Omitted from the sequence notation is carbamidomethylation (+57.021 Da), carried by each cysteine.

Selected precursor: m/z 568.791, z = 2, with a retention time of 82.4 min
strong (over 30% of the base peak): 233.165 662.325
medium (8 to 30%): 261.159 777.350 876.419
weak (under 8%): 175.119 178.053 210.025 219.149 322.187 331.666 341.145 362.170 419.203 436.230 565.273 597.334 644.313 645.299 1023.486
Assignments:
m/z 175.119: y1 +R
m/z 322.187: y2 +F
m/z 436.230: y3 +N
m/z 565.273: y4 +E
m/z 662.325: y5 +P
m/z 331.666: y5²⁺
m/z 777.350: y6 +D
m/z 876.419: y7 +V
m/z 1023.486: y8 +F
m/z 261.159: b2 +LF
m/z 419.203: y3-NH3
m/z 644.313: y5-H2O
m/z 645.299: y5-NH3
m/z 233.165: a2
m/z 341.145: internal PEN
m/z 362.170: internal FVD
Assignment: LFVDPENFR
How sure: 0.99
PTMs: none | Matched intensity: 95% | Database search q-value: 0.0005 | Neutral mass: 1135.567 Da

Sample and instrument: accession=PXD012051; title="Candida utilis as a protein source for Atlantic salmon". Sample origin: Salmo salar. The sample: material: blood plasma. Digestion: trypsin. Acquisition instrument: Q Exactive.